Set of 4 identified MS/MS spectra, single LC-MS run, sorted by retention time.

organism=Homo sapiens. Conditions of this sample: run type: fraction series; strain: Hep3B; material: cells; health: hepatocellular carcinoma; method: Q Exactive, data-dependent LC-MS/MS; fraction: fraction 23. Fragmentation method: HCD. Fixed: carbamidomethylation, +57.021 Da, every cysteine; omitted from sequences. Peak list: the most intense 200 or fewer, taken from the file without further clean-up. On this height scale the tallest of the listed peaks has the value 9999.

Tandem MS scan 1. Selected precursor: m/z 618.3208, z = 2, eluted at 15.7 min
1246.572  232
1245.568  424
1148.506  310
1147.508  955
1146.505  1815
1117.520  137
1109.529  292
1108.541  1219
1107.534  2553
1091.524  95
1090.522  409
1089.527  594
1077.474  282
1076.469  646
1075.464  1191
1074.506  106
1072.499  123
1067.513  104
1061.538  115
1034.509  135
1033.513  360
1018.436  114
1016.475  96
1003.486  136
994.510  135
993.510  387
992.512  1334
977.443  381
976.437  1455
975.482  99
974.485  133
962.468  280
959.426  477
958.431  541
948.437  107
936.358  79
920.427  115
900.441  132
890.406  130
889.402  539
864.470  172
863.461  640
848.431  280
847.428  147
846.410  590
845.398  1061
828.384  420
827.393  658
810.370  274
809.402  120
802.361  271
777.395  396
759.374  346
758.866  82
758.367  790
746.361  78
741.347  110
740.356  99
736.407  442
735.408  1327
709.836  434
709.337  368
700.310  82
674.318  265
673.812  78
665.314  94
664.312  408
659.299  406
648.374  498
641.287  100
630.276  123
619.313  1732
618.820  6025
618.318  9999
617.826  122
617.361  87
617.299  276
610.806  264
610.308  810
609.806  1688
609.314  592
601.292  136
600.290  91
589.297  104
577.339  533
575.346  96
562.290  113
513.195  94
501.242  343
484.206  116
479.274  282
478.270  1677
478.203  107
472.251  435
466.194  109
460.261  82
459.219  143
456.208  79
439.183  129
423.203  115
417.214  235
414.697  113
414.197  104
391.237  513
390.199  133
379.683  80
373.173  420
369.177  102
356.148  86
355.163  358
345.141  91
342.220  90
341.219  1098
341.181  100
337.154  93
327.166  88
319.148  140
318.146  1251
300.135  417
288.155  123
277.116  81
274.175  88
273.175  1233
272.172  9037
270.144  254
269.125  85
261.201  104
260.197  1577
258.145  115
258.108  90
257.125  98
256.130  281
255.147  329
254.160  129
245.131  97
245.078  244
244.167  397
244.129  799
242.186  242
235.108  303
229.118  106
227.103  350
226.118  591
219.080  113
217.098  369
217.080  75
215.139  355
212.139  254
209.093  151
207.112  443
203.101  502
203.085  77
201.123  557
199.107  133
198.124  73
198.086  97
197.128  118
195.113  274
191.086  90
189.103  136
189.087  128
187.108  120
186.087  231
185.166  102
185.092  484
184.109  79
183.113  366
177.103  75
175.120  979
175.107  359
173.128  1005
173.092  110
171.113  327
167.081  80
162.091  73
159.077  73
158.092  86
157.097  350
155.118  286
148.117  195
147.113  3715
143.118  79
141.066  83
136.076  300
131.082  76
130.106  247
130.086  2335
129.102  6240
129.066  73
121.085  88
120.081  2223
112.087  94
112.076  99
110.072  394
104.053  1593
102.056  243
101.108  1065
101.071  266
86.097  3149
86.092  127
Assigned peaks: y1 (147.113), y2 (260.197), y3 (391.237), y4 (478.270), y5 (577.339), y6 (648.374), y7 (735.408), y8 (863.461), y9 (992.512), y10 (1107.534), b2 (244.129), b3 (373.173), b6 (659.299), b7 (758.367), b7++ (379.683), b8 (845.398), b8++ (423.203), b9 (976.437), b10 (1089.527), y1-H2O (129.102), y1-NH3 (130.086), y2-H2O (242.186), y4-H2O (460.261), b2-H2O (226.118), b2-NH3 (227.103), b3-H2O (355.163), b3-NH3 (356.148), b4-NH3 (484.206), b6-H2O (641.287), b7-H2O (740.356), b7-NH3 (741.347), b8-H2O (827.393), b8-H2O++ (414.197), b9-H2O (958.431), b10-NH3 (1072.499), a1 (101.108), parent-H2O++ (609.314), parent-NH3++ (609.806), parent++ (618.318), SA-CO internal (131.082), SA-H2O internal (141.066), AV-CO internal (143.118), SA internal (159.077), AV internal (171.113), VS internal (187.108), SM-CO internal (191.086), DE-CO internal (217.080), SM internal (219.080), DE internal (245.078), ML internal (245.131), EQ internal (258.108), SAV internal (258.145), VSM internal (318.146), EQS internal (345.141), imm(L/I) (86.097), imm(Q) (101.071), imm(E) (102.056), imm(M) (104.053), y1-H2O isotope (130.106), y1 isotope (148.117), y2 isotope (261.201), VSM internal isotope (319.148), y4 isotope (479.274), parent-NH3++ isotope (610.308), parent-NH3++ 2nd isotope (610.806), parent++ isotope (618.820), y7 isotope (736.407), b7 isotope (759.374), y8 isotope (864.470), b9-H2O isotope (959.426), b9 isotope (977.443), y9 isotope (993.510), y9 2nd isotope (994.510), b10 isotope (1090.522), b10 2nd isotope (1091.524), y10 isotope (1108.541)
Top hit: KDEQSAVSMLK
Confidence in the match: confident, 99%
Close rivals: nothing close
Calculated monoisotopic mass: 1234.6227 Da; Share of listed intensity explained: 60%; From protein: Spectrin beta chain, non-erythrocytic 1 (SPTBN1, Q01082)

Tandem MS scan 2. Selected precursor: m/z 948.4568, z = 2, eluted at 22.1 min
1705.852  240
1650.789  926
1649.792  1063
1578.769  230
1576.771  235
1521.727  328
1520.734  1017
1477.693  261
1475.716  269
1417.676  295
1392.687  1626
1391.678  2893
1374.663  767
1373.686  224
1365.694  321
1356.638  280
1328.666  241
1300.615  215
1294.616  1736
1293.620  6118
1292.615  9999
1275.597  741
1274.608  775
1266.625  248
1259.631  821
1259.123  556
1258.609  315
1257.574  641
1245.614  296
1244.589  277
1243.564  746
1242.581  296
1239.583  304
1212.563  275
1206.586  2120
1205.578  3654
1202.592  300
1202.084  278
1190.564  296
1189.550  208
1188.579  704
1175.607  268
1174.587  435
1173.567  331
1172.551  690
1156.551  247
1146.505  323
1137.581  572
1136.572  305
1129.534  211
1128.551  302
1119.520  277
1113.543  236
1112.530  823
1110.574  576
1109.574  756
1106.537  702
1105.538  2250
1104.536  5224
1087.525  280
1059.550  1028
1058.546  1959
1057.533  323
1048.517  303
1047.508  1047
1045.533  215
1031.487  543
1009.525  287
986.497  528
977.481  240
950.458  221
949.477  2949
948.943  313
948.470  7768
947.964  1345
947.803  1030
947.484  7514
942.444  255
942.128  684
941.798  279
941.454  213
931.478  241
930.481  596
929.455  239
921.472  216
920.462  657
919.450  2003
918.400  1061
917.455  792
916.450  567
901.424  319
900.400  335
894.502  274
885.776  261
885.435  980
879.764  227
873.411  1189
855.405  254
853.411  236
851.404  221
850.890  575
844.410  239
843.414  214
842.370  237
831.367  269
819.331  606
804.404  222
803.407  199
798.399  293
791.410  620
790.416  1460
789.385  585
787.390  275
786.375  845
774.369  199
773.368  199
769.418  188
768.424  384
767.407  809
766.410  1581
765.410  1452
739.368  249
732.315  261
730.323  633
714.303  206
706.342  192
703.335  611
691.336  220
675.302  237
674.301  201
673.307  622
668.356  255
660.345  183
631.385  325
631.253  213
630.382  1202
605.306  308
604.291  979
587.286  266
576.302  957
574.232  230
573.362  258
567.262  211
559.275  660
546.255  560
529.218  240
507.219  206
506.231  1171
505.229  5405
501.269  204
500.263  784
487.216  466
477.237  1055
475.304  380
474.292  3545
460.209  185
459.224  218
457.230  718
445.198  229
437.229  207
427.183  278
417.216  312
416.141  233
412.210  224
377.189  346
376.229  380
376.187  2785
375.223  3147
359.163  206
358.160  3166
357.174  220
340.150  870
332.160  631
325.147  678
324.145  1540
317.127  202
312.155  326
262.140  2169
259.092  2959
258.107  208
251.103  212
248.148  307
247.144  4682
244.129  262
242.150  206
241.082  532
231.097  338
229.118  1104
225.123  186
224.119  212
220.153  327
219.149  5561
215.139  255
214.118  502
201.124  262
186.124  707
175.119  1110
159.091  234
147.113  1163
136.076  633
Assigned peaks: y1 (147.113), y2 (262.140), y3 (375.223), y4 (474.292), y5 (573.362), y6 (630.382), y7 (790.416), y8 (919.450), y9 (1047.508), y10 (1104.536), y11 (1205.578), y12 (1292.615), y13 (1391.678), y14 (1520.734), b2 (247.144), b3 (376.187), b4 (505.229), b5 (604.291), b6 (691.336), y2-H2O (244.129), y12-H2O (1274.608), y13-H2O (1373.686), y13-NH3 (1374.663), b4-H2O (487.216), b7-H2O (774.369), a2 (219.149), a4 (477.237), a5 (576.302), VE-CO internal (201.124), VE internal (229.118), EE-CO internal (231.097), EE-H2O internal (241.082), QE internal (258.107), EE internal (259.092), CGV internal (317.127), VEE-H2O internal (340.150), VEE internal (358.160), VEEV internal (457.230), a2 isotope (220.153), b2 isotope (248.148), VEE internal isotope (359.163), y3 isotope (376.229), b3 isotope (377.189), b4 isotope (506.231), y6 isotope (631.385), y9 isotope (1048.517), y10 isotope (1105.538), y10 2nd isotope (1106.537), y11 isotope (1206.586), y12 isotope (1293.620), y12 2nd isotope (1294.616), y13 isotope (1392.687), y14 isotope (1521.727)
Top hit: FVEEVSTGQECGVVLDK
Confidence in the match: confident, 99%
Close rivals: nothing close
Calculated monoisotopic mass: 1894.8982 Da; Share of listed intensity explained: 53%; From protein: Alanine--tRNA ligase, cytoplasmic (AARS1, P49588)

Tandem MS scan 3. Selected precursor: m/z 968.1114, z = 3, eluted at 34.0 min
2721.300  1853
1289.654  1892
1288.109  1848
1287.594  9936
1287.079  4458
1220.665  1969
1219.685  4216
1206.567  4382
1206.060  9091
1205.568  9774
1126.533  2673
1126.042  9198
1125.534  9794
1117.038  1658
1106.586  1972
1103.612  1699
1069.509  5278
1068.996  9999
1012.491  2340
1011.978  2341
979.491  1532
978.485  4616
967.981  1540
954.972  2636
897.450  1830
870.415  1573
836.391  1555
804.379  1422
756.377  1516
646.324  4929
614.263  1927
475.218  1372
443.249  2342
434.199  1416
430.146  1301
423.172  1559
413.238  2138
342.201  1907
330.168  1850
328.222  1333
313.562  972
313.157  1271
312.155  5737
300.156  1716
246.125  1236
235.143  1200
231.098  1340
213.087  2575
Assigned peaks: y8 (978.485), y9 (1106.586), y10 (1219.685), y17++ (1011.978), y18++ (1068.996), y19++ (1125.534), y20++ (1205.568), y21++ (1287.079), b2 (231.098), b3 (330.168), y19-NH3++ (1117.038), b2-H2O (213.087), b3-H2O (312.155), b4-H2O (475.218), IQ(+0.98)G internal (300.156), EVL internal (342.201), IIQ(+0.98)G internal (413.238), VYC internal (423.172), TEVL internal (443.249), b3-H2O isotope (313.157), y8 isotope (979.491), y19++ isotope (1126.042), y19++ 2nd isotope (1126.533), y20++ isotope (1206.060), y20++ 2nd isotope (1206.567)
Top hit: ETVYCLNDDDETEVLKEDIIQ(+0.98)GFR
Confidence in the match: fairly confident, 90%
Close rivals: nothing close
Calculated monoisotopic mass: 2901.3226 Da; Share of listed intensity explained: 65%; From protein: X-ray repair cross-complementing protein 5 (XRCC5, P13010)

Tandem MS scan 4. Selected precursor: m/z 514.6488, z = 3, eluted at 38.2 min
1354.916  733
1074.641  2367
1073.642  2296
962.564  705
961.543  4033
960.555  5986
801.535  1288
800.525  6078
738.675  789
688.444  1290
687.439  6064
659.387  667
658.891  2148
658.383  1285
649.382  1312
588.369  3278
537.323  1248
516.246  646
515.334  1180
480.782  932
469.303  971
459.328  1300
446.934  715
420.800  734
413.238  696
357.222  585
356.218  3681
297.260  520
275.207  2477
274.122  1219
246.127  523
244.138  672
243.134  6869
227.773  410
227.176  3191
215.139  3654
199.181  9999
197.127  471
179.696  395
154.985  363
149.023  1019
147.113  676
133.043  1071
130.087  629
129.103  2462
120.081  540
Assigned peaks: y1 (147.113), y2 (275.207), y4 (459.328), y5 (588.369), y6 (687.439), y7 (800.525), y8 (960.555), y8++ (480.782), y9 (1073.642), y9++ (537.323), y11++ (658.383), b2 (227.176), b3 (356.218), b4 (469.303), y1-H2O (129.103), y1-NH3 (130.087), y11-H2O++ (649.382), a2 (199.181), IE-CO internal (215.139), IE internal (243.134), LC-CO internal (246.127), LC internal (274.122), IVEA internal (413.238), ELLC internal (516.246), imm(C(cam)) (133.043), IE internal isotope (244.138), b3 isotope (357.222), y6 isotope (688.444), y7 isotope (801.535), y9 isotope (1074.641)
Top hit: IIELLCIVEALKK
Confidence in the match: confident, 99%
Close rivals: nothing close
Calculated monoisotopic mass: 1540.9262 Da; Share of listed intensity explained: 83%; From protein: CD2-associated protein (CD2AP, Q9Y5K6)